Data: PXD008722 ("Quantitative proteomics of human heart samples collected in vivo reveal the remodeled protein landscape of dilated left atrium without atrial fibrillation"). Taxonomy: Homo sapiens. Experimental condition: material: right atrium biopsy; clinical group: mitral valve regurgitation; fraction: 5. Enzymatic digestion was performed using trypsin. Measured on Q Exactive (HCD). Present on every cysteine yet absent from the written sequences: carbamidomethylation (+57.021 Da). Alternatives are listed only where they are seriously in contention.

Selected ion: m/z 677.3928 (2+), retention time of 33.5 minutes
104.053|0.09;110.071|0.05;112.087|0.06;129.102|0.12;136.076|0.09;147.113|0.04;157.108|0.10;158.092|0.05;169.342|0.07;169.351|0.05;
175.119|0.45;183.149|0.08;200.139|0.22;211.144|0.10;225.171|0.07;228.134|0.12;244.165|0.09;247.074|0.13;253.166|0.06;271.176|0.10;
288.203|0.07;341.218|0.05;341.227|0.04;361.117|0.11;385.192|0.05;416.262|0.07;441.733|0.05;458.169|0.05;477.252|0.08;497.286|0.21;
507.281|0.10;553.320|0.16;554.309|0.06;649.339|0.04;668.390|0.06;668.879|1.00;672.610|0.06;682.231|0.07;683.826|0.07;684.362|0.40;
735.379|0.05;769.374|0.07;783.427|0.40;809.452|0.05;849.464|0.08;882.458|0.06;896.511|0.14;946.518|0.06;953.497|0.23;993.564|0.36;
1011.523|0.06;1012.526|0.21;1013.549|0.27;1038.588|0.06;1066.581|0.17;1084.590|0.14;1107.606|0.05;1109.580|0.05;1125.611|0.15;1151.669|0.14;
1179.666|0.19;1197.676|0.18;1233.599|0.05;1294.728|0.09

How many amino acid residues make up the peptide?
12 amino acid residues.

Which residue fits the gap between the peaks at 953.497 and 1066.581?
The match is leucine or isoleucine (L/I): gap 113.084, residue mass 113.084.

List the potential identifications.
1. RLAPGNCLAILR (0.99)

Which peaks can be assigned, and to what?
{"y1+": 175.12, "y2+": 288.20, "y9+": 1013.55, "y9++": 507.28, "y10+": 1084.59, "y11+": 1197.68, "b3+": 341.23, "b7+": 769.37, "b7++": 385.19, "b8+": 882.46, "b8++": 441.73, "b9+": 953.50, "b9++": 477.25, "b10+": 1066.58, "b11+": 1179.67, "y1-H2O+": 157.11, "y1-NH3+": 158.09, "y2-NH3+": 271.18, "b2-NH3+": 253.17, "a10+": 1038.59, "a11+": 1151.67, "precursor-H2O++": 668.39, "precursor-NH3++": 668.88, "immonium R-NH3": 112.09}

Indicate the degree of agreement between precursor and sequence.
Compared with the calculated m/z (677.3928), the error amounts to 0.0 ppm.

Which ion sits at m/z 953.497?
What appears at m/z 953.497 is b9+, namely the first 9 residues (RLAPGNCLA), charge 1+.